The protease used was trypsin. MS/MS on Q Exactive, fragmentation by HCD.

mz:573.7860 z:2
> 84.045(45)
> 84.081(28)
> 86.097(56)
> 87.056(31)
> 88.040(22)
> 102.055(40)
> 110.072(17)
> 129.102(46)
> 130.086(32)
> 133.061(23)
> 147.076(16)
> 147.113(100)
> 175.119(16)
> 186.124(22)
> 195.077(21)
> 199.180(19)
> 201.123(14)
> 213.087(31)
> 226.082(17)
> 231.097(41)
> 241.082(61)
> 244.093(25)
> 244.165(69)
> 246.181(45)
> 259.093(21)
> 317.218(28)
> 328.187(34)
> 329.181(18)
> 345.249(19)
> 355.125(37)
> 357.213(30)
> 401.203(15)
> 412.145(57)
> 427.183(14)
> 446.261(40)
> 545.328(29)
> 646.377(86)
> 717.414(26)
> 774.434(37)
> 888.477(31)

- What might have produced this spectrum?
  #1 EENGATVEAVK: high, 99%

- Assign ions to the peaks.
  {"imm(E-H2O)": 84.045, "imm(K-NH3)": 84.081, "imm(N)": 87.056, "a1": 102.055, "y1-H2O": 129.102, "y1-NH3": 130.086, "y1": 147.113, "internal-TV": 201.123, "internal-EN-H2O": 226.082, "a2": 231.097, "b2-H2O": 241.082, "internal-EN": 244.093, "y2": 246.181, "b2": 259.093, "y3": 317.218, "internal-GATV": 329.181, "b3-H2O": 355.125, "internal-ATVE": 401.203, "b4-H2O": 412.145, "y4": 446.261, "y5": 545.328, "y6": 646.377, "y7": 717.414, "y8": 774.434, "y9": 888.477}

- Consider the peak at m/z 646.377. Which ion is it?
  m/z 646.377: y6, the last 6 residues (TVEAVK), charge 1+.

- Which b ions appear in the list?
  b2.